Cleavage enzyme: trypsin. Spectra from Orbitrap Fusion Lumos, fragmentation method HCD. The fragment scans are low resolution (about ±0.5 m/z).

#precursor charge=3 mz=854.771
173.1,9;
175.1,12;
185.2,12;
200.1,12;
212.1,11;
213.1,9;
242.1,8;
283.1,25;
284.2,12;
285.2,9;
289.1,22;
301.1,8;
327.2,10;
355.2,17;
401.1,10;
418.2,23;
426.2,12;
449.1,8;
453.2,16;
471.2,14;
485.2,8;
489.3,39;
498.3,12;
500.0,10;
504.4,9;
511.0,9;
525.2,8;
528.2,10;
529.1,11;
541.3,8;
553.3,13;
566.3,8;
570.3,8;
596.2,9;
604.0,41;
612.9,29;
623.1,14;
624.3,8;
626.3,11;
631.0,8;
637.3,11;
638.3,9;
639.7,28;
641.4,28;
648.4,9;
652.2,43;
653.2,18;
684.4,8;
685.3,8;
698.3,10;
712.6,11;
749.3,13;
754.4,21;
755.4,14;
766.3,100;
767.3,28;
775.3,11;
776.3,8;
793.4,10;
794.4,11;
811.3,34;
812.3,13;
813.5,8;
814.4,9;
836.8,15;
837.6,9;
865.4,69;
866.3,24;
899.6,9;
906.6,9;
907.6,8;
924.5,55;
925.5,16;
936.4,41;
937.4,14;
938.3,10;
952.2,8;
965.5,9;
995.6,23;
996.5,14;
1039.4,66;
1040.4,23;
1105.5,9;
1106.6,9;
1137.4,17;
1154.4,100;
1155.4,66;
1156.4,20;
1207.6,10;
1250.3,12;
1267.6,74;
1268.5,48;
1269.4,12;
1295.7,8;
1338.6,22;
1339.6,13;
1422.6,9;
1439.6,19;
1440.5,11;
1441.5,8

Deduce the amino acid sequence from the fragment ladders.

The precursor ion at m/z 854.771 carries charge 3+, so its neutral mass is 2561.291 Da.

From a start of water plus a proton (19.018), the y ions read from the C-terminal end:
y1 175.1: +156.1 = R
y2 289.1: +114.0 = N
y3 418.2: +129.1 = E
y4 489.3: +71.1 = A
y5 652.2: +162.9 = Y
y6 766.3: +114.1 = N
y7 865.4: +99.1 = V
y8 936.4: +71.0 = A
y9 1039.4: +103.0 = C
y10 1154.4: +115.0 = D
y11 1267.6: +113.2 = L/I
y12 1338.6: +71.0 = A
y13 1439.6: +101.0 = T
Step from the last y ion to MH+: 1122.7 = an unresolved gap

b series, read from the N-terminus, starting from a proton (1.007):
b? 355.2: +354.2 = an unresolved gap
b? 570.3: +215.1 = a gap consistent with K/Q + S, or N + T
b? 641.4: +71.1 = A
b? 754.4: +113.0 = L/I
b? 924.5: +170.1 = a gap consistent with A + V, or G + L/I
b? 995.6: +71.1 = A
b? 1295.7: +300.1 = a gap consistent with H + Y, or N + W

b 995.6 plus y 1439.6 differs from the neutral mass plus two protons by 128.1 = K/Q

That gives [gap 354.2][gap 215.1]AL[gap 170.1]A(K/Q)TALDCAVNYAENR; these steps do not settle the rest. Any L could be I.

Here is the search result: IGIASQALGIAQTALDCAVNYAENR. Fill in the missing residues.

354.2 = IGIA (calculated 354.227)
215.1 = SQ (calculated 215.091)
170.1 = GI (calculated 170.106)
Peptide mass: 2561.291 Da (calculated).

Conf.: high
Fragment assignments: y1 = 175.1; y2 = 289.1; y3 = 418.2; y4 = 489.3; y5 = 652.2; y6 = 766.3; y7 = 865.4; y8 = 936.4; y9 = 1039.4; y10 = 1154.4; y11 = 1267.6; y12 = 1338.6; y13 = 1439.6; b4 = 355.2; b6 = 570.3; b7 = 641.4; b8 = 754.4; b10 = 924.5; b11 = 995.6; b13²⁺ = 612.9; b14 = 1295.7; b14²⁺ = 648.4; b17²⁺ = 814.4; y3-NH3 = 401.1; y4-H2O = 471.2; y6-NH3 = 749.3; y13-NH3 = 1422.6; b9-H2O = 793.4; b9-NH3 = 794.4; b10-H2O = 906.6; b13-H2O²⁺ = 604.0; b6-NH3 or b12-H2O²⁺ = 553.3; y10-NH3 or b23²⁺ = 1137.4; y5 iso1 = 653.2; y6 iso1 = 767.3; y7 iso1 = 866.3; b10 iso1 = 925.5; y8 iso1 = 937.4; b11 iso1 = 996.5; y9 iso1 = 1040.4; y10 iso1 = 1155.4; y11 iso1 = 1268.5; y12 iso1 = 1339.6; y13 iso1 = 1440.5